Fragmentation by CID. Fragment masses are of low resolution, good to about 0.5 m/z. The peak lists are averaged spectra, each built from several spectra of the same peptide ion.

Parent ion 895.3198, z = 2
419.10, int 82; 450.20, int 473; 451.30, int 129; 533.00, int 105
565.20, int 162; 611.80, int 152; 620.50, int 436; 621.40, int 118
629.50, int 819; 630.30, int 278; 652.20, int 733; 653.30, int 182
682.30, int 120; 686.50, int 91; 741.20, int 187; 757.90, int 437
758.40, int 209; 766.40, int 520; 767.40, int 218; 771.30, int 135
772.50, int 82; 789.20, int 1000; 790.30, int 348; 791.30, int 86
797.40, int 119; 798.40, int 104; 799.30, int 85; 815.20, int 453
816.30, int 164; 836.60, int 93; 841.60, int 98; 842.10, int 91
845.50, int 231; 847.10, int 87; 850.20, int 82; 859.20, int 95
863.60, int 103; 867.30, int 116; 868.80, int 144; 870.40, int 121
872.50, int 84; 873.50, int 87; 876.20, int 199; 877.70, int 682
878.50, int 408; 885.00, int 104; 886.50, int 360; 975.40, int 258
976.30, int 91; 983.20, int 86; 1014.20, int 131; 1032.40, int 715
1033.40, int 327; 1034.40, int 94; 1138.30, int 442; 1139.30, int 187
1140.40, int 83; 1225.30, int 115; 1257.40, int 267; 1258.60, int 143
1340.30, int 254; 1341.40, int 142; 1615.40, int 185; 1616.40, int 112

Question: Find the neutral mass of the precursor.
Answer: M = (m/z − 1.00728) × 2 = 1788.625 Da.

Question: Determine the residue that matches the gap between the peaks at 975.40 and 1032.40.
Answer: The spacing of 57.00 matches glycine (G), whose residue mass is 57.02.

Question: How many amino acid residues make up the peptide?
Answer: The peptide has 15 residues.

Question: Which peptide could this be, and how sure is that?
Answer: {"C[+39.9949]DC[+57.0215]NPQGSVHSDC[+57.0215]DR": 0.99}

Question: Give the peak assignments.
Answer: 419.10: b3, 450.20: y3, 451.30: y3 iso1, 533.00: b4, 565.20: y4, 629.50: y11++, 652.20: y5, 653.30: y5 iso1, 686.50: y12++, 741.20: b6-NH3, 758.40: b6, 766.40: y13++, 771.30: y6-H2O, 789.20: y6, 790.30: y6 iso1, 815.20: b7, 816.30: b7 iso1, 870.40: y7-H2O, 886.50: precursor-H2O++, 975.40: y8, 976.30: y8 iso1, 983.20: b9-H2O, 1032.40: y9, 1033.40: y9 iso1, 1138.30: b10, 1139.30: b10 iso1, 1225.30: b11, 1257.40: y11, 1258.60: y11 iso1, 1340.30: b12, 1341.40: b12 iso1, 1615.40: b14, 1616.40: b14 iso1

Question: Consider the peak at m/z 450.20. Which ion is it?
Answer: m/z 450.20 corresponds to y3, i.e. the last 3 residues (CDR), charge 1+.

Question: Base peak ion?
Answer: Ion: y6. m/z: 789.20. Corresponds to the last 6 residues (HSDCDR), charge 1+.

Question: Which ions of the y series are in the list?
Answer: y3, y4, y5, y6, y8, y9, y11, y12 and y13.